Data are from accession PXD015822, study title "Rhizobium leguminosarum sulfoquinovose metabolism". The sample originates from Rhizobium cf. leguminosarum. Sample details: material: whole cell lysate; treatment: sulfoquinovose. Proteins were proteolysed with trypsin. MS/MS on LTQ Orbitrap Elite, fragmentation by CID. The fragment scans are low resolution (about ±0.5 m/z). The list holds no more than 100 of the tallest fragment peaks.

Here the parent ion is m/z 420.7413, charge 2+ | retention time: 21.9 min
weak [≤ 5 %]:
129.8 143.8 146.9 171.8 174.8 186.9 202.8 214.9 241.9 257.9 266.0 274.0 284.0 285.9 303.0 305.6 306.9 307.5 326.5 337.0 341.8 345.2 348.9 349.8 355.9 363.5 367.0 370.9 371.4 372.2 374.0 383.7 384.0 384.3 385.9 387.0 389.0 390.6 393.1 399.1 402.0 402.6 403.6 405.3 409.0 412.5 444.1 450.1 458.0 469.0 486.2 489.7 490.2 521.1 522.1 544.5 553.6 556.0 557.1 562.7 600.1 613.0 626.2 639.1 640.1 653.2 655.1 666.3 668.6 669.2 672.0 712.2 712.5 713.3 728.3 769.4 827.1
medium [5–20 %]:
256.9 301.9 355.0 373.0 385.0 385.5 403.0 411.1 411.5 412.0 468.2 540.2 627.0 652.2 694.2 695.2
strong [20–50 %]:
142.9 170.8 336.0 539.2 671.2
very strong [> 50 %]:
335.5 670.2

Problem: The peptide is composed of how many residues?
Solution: 8 residues long.

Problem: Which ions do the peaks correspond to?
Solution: y1 +K at 146.9, y3 +AH at 355.0, y4 +L at 468.2, y5 +A at 539.2, y6 +M at 670.2, y6^2 at 335.5, y7^2 +V at 385.0, b2 +AV at 170.8, b3 +M at 301.9, b4 +A at 373.0, b5 +L at 486.2, b7 +AH at 694.2, y5-H2O at 521.1, y6-H2O at 652.2, a2 at 142.9, prec-H2O^2 at 411.5, y3+i at 355.9, b4+i at 374.0, y4+i at 469.0, y5+i at 540.2, y6+i at 671.2, b7+i at 695.2

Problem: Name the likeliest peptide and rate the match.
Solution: AVMALAHK [99%]

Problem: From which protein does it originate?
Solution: Beta-aryl ether-cleaving protein (A4A59_11735, A0A154IQ69, Rhizobium leguminosarum), residues 24 to 31; it is shared, with other genes numbering 21.

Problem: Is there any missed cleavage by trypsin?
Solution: No site was missed.

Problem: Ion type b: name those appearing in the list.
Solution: b2, b3, b4, b5 and b7.

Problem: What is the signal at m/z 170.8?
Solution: m/z 170.8 corresponds to b2, i.e. the first 2 residues (AV), charge 1+.